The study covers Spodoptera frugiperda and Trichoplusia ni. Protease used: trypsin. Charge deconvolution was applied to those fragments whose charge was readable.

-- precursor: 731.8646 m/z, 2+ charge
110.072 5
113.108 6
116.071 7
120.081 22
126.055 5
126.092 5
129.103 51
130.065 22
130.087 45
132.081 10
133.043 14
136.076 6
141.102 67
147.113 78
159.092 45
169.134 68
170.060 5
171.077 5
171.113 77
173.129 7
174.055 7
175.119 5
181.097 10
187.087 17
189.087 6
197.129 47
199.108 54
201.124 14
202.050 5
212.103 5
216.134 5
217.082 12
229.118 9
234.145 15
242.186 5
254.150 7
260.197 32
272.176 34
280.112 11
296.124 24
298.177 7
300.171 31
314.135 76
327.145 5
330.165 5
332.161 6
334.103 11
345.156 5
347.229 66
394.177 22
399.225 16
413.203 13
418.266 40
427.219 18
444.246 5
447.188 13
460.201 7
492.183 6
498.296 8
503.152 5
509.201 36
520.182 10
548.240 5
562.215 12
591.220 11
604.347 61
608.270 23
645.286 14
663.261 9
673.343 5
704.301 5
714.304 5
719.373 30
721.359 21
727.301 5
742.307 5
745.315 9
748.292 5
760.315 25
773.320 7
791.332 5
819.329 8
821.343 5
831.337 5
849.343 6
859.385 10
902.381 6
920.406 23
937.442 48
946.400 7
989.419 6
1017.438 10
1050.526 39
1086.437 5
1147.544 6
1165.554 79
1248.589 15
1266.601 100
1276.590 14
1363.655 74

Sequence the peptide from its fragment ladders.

The 2+ precursor ion, m/z 731.8646, has neutral mass 1461.715 Da.

Series: y; read from: C-terminus; start: water plus a proton (19.018):
y1 147.113: +128.095 = K
y2 260.197: +113.084 = L/I
y3 347.229: +87.032 = S
y4 418.266: +71.037 = A
y5 604.347: +186.081 = W
y6 719.373: +115.026 = D
y ion 937.442: +218.069 = perhaps A + M(+15.99), or M + S (order unknown)
y ion 1050.526: +113.084 = L/I
y ion 1165.554: +115.028 = D
y ion 1266.601: +101.047 = T
y ion 1363.655: +97.054 = P
End of the y ladder to MH+: 99.07 = V

b ions in order from the N-terminus, measured from a proton (1.007):
b2 197.129: +196.122 = perhaps P + V (order unknown)
b3 298.177: +101.048 = T
b4 413.203: +115.026 = D
b ion 859.385: +446.182 = a stretch of undetermined residues

So far the sequence reads VPTDL(218.069 Da)DWASLK, with masses in place of the unread parts. L stands for leucine or isoleucine, which have the same mass.

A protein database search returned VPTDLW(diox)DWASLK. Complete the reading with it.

218.069 Da is W(diox), whose residues add up to 218.069.
Calculated mass 1461.714 Da; observed 1461.715 Da.

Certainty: 90%
Matched peaks: 1266.601 [y10], 1165.554 [y9], 147.113 [y1], 171.113 [int PT-CO], 314.135 [int PTD], 1363.655 [y11], 169.134 [a2], 347.229 [y3], 604.347 [y5], 199.108 [int PT], 129.103 [y1-H2O], 937.442 [y7], 197.129 [b2], 130.087 [y1-NH3], 159.092 [Imm-W], 418.266 [y4], 1050.526 [y8], 260.197 [y2], 719.373 [y6], 760.315 [int PTDLW(diox)D], 296.124 [int PTD-H2O], 427.219 [int PTDL], 1248.589 [y10-H2O], 201.124 [int SL], 645.286 [int PTDLW(diox)], 447.188 [int DLW(diox)], 413.203 [b4], 217.082 [int TD], 562.215 [int DLW(diox)D], 334.103 [int W(diox)D], 591.220 [int W(diox)DWA], 859.385 [b7], 181.097 [int PT-H2O], 520.182 [int W(diox)DW], 229.118 [int DL], 173.129 [int SL-CO], 298.177 [b3], 1147.544 [y9-H2O], 189.087 [int TD-CO], 332.161 [int LW(diox)], 242.186 [y2-H2O], 345.156 [int WAS], 327.145 [int WAS-H2O], 330.165 [int TDL]